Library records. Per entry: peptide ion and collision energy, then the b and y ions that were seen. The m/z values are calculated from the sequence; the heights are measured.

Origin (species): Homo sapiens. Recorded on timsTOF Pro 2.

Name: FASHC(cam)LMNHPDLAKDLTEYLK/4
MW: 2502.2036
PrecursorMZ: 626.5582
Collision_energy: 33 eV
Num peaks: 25
219.113 94 b2+
260.197 53 y2+
306.145 95 b3+
443.204 78 b4+
552.303 62 y4+
598.260 17 b10++
653.350 100 y5+
654.856 69 y11++
655.774 63 b11++
703.382 90 y12++
716.318 90 b6+
747.834 82 b13++
766.435 53 y6+
847.359 37 b7+
869.395 52 b15++
881.461 52 y7+
894.453 66 y15++
925.937 73 b16++
961.402 33 b8+
1009.556 57 y8+
1031.011 50 y17++
1080.594 38 y9+
1308.705 46 y11+
1405.757 34 y12+
1656.859 7 y14+

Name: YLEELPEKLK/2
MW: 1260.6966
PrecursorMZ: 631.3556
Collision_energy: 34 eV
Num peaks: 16
260.197 37 y2+
277.155 27 b2+
388.292 29 y3+
406.197 38 b3+
517.334 33 y4+
535.240 37 b4+
614.387 74 y5+
648.324 16 b5+
727.471 41 y6+
745.377 22 b6+
856.514 52 y7+
874.419 17 b7+
985.556 100 y8+
1002.514 25 b8+
1098.641 22 y9+
1115.598 3 b9+

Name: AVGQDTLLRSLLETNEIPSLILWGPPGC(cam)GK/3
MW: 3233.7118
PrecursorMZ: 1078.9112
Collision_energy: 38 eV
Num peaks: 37
421.186 25 y4+
429.700 49 y8++
518.239 38 y5+
577.830 43 b11++
615.292 97 y6+
634.372 28 b12++
672.313 100 y7+
691.368 32 y13++
747.911 29 y14++
749.417 31 b14++
798.436 31 b8+
858.393 40 y8+
870.960 55 b16++
919.977 40 y17++
927.502 72 b17++
954.537 33 b9+
971.477 19 y9+
976.028 30 b18++
1041.569 17 b10+
1076.086 21 b20++
1084.561 39 y10+
1132.628 31 b21++
1154.653 20 b11+
1189.171 64 b22++
1197.645 13 y11+
1267.737 22 b12+
1282.210 46 b23++
1284.677 19 y12+
1310.721 25 b24++
1381.730 48 y13+
1382.757 17 y25++
1396.779 19 b13+
1494.814 9 y14+
1497.827 5 b14+
1516.300 27 b28++
1611.870 21 b15+
1623.856 3 y15+

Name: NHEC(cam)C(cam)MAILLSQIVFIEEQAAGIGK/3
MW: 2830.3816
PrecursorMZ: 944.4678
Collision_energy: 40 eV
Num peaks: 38
317.218 35 y3+
374.240 60 y4+
381.152 44 b3+
445.277 48 y5+
452.149 29 b7++
508.691 58 b8++
516.314 53 y6+
565.233 56 b9++
621.775 50 b10++
631.343 33 y12++
644.373 15 y7+
665.291 53 b11++
687.885 44 y13++
701.213 31 b5+
729.320 53 b12++
751.914 61 y14++
773.415 40 y8+
785.862 100 b13++
835.397 40 b14++
902.458 40 y9+
903.291 30 b7+
908.514 23 y17++
908.931 21 b15++
1000.575 4 y19++
1015.542 31 y10+
1016.375 28 b8+
1029.994 42 b17++
1129.459 19 b9+
1162.610 22 y11+
1194.063 34 b20++
1229.582 20 b21++
1242.543 41 b10+
1258.093 54 b22++
1261.679 30 y12+
1329.575 4 b11+
1374.763 27 y13+
1457.633 16 b12+
1669.786 31 b14+

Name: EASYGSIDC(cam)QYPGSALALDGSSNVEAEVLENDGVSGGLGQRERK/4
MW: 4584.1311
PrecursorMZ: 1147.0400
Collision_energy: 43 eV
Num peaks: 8
451.182 67 b4+
708.320 51 b7+
801.403 87 y15++
983.378 39 b9+
1111.436 50 b10+
1265.628 36 y24++
1274.499 28 b11+
1294.139 100 y25++

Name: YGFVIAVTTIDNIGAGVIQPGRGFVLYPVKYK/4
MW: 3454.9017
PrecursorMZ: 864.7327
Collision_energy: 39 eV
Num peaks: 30
368.160 38 b3+
467.229 20 b4+
505.308 20 y8++
580.313 34 b5+
607.353 29 y10++
634.392 18 y5+
651.350 22 b6+
750.419 22 b7+
762.440 46 y13++
797.456 19 y6+
826.470 28 y14++
851.466 11 b8+
883.012 39 y15++
910.540 14 y7+
932.546 25 y16++
952.514 15 b9+
961.057 44 y17++
996.575 30 y18++
1009.608 35 y8+
1025.086 100 y19++
1081.628 27 y20++
1122.113 18 b22++
1138.649 18 y21++
1156.677 8 y9+
1180.625 17 b11+
1196.163 24 y22++
1252.705 35 y23++
1294.668 13 b12+
1303.229 14 y24++
1353.753 15 y25++

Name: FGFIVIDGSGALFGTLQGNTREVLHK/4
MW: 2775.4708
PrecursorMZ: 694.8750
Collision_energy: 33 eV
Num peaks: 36
284.172 15 y2+
352.166 17 b3+
391.238 8 y6++
397.256 9 y3+
465.250 13 b4+
496.324 15 y4+
498.783 9 y8++
527.294 18 y9++
564.318 8 b5+
591.323 22 y10++
625.367 7 y5+
647.865 36 y11++
677.402 13 b6+
698.389 22 y12++
726.900 84 y13++
781.468 5 y6+
792.429 23 b7+
800.434 100 y14++
849.451 8 b8+
856.976 26 y15++
882.516 7 y7+
892.494 11 y16++
921.005 14 y17++
936.483 12 b9+
964.521 8 y18++
993.032 9 y19++
993.504 26 b10+
996.559 6 y8+
1050.545 24 y20++
1053.580 6 y9+
1064.541 16 b11+
1107.087 4 y21++
1156.621 11 y22++
1177.625 7 b12+
1181.639 8 y10+
1381.715 4 b14+

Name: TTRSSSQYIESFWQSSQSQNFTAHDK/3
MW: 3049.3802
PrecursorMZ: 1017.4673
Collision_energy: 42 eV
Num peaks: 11
512.757 100 b9++
571.283 56 y5+
620.300 58 b6+
631.792 90 y11++
787.368 66 b13++
832.395 17 y7+
938.429 90 b16++
1047.485 62 y9+
1152.022 52 y19++
1175.544 34 y10+
1262.576 34 y11+

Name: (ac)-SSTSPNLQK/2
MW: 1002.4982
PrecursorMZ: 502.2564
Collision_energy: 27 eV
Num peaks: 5
502.298 100 y4+
599.351 44 y5+
686.383 83 y6+
787.431 63 y7+
874.463 77 y8+